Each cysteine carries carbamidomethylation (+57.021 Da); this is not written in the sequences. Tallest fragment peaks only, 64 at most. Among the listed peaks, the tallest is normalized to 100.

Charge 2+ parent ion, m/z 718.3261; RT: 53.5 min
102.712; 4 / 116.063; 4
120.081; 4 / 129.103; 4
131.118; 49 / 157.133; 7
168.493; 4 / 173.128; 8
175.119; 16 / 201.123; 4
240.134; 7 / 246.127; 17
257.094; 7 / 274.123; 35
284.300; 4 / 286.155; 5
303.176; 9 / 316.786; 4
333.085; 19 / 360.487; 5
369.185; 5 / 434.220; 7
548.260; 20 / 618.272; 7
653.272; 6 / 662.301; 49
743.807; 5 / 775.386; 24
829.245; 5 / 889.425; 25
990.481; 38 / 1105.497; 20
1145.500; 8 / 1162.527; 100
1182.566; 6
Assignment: LCGDTNLNNMQR
Match probability: 99%
Alternatives: n/a
Modified residues: only the fixed ones | Chemical formula: C55H94N20O21S2 | Theoretical neutral mass: 1434.6344 Da | Precursor error: +2.3 ppm | Matched intensity: 74% | Bond coverage: 10 of 11 | Protein: Importin-5 (Ipo5, Q8BKC5) | Location: 265-276 | Protein's organism: Mus musculus | Observed mass: 1434.638 Da | Order not fixed by the main ion series: L1-C2
Marked peaks: 175.119 y1, 246.127 a2, 274.123 b2, 286.155 y2-NH3, 303.176 y2, 333.085 CGD internal, 434.220 y3, 548.260 y4, 653.272 y11-NH3++, 662.301 y5, 775.386 y6, 889.425 y7, 990.481 y8, 1105.497 y9, 1145.500 y10-NH3, 1162.527 y10

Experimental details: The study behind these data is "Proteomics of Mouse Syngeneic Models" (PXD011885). organism=Mus musculus. Conditions of this sample: strain: CT26; tumor type: colorectal cancer; extract: membrane-enriched fraction. The digestion used trypsin. Note that the data were acquired on Q Exactive with HCD fragmentation.